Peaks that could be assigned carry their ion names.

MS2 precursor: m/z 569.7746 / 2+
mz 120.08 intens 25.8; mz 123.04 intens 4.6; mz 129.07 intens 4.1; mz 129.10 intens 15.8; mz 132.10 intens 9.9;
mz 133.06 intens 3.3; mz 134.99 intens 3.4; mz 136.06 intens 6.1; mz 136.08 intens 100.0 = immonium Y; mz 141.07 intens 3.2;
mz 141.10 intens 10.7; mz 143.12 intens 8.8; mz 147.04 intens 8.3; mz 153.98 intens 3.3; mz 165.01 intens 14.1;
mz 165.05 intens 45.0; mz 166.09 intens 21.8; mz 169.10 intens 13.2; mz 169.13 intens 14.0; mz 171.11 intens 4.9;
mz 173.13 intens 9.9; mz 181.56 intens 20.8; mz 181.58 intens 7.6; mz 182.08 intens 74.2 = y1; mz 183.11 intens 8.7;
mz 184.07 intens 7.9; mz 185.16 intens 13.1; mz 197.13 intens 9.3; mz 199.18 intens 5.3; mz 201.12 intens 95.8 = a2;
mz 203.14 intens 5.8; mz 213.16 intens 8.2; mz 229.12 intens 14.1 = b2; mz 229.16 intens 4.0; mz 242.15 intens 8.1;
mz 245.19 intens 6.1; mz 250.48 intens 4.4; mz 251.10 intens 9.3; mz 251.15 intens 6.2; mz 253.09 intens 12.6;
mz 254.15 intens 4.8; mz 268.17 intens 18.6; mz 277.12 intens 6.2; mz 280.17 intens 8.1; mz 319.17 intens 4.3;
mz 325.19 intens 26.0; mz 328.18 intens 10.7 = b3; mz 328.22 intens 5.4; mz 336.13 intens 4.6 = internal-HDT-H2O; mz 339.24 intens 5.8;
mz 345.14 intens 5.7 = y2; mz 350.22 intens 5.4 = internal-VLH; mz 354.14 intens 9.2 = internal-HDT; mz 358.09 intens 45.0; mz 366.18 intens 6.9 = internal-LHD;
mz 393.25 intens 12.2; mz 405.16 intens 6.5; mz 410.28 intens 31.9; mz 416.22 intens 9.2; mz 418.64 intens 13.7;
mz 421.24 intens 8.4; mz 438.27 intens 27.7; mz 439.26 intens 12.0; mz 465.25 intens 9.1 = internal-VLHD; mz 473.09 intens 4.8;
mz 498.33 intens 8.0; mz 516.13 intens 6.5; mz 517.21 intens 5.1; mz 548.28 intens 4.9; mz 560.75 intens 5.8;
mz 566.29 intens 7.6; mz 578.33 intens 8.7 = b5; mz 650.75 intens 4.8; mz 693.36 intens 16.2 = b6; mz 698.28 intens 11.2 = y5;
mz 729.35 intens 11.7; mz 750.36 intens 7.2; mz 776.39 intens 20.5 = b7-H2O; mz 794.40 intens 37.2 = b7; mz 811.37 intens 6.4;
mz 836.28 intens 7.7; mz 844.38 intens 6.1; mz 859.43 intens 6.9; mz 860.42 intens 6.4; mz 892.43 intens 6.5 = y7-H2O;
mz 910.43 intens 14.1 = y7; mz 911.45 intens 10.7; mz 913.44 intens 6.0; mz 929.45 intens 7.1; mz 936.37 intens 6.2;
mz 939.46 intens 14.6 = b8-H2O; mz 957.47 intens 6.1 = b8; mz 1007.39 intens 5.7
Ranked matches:
#1 DIVLHDTYY [99%]
Mods: none; Molecular formula: C53H75N11O17; Precursor error: +0.4 ppm; Intensity explained: 39%; Bonds covered: 7 of 8; Protein: Cytochrome c oxidase subunit 1 (MT-CO1, P00395); Location: 364-372; Species: Homo sapiens; Residues whose order the peaks leave open: D1-I2

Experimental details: The sample was prepared from Homo sapiens. enzyme=chymotrypsin. Instrument = Orbitrap Eclipse; fragmentation = HCD.